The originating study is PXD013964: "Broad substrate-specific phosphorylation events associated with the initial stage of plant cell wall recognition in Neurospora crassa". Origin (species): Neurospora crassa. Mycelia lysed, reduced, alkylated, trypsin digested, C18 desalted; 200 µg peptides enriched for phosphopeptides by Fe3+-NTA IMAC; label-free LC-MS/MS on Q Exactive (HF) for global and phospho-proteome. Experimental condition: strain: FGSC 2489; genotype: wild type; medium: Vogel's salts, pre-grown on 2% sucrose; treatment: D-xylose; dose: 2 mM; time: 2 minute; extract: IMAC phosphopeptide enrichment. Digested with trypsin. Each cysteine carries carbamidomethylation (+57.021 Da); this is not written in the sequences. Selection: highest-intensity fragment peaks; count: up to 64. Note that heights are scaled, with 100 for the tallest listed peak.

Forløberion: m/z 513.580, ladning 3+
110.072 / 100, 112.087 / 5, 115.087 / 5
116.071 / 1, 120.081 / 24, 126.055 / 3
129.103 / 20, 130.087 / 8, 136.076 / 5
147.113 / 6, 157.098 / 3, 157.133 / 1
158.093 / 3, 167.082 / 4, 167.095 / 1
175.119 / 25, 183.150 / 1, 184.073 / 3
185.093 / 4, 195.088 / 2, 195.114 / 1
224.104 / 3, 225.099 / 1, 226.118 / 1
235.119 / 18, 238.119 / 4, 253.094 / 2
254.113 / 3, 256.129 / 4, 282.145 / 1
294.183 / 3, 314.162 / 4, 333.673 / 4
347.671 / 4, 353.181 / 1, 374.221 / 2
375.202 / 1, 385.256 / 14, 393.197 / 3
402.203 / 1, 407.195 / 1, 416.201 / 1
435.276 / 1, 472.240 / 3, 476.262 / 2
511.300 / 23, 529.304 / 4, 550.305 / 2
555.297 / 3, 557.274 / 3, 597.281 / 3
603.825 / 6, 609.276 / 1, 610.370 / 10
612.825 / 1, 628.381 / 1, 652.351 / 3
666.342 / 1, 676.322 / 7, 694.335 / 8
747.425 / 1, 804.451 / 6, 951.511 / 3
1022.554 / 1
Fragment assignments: {"110.072": "immonium H", "112.087": "immonium R-NH3", "120.081": "immonium F", "129.103": "int. VG-CO", "157.098": "int. VG", "158.093": "y1-NH3", "167.082": "int. PS-H2O", "175.119": "y1", "185.093": "int. PS", "195.088": "int. GH", "195.114": "int. PP", "235.119": "b2", "238.119": "int. PSA-H2O", "256.129": "int. PSA", "282.145": "int. PPS", "314.162": "b3-H2O", "347.671": "b7++", "353.181": "int. PPSA", "374.221": "y7-H3PO4++", "385.256": "y3", "407.195": "b8-H2O++", "416.201": "b8++", "476.262": "y9-H3PO4++", "511.300": "y5-H3PO4", "555.297": "y11-H3PO4++", "557.274": "int. PPSAFG", "597.281": "int. PSAFGH", "603.825": "y12-H3PO4++", "609.276": "y5", "610.370": "y6-H3PO4", "652.351": "y13-H3PO4++", "676.322": "b7-H2O", "694.335": "b7", "747.425": "y7-H3PO4", "804.451": "y8-H3PO4", "951.511": "y9-H3PO4", "1022.554": "y10-H3PO4"}
Call: HPPSAFGHVGS[+79.9663]PLR (confidence 99%)
Modifications: phosphorylation on S11
Molecular formula: C66H100N21O20P
Monoisotopic mass: 1537.7191 Da
Share of listed intensity explained: 82%
Cleavages seen: 6 of 13
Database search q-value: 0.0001
Source protein: Spindle poison sensitivity protein Scp3 (NCU05007, Q7RWD0)
Position in protein: 462-475
Residues whose order the peaks leave open: H1-P2, P3-G7, G10-S11, P12-L13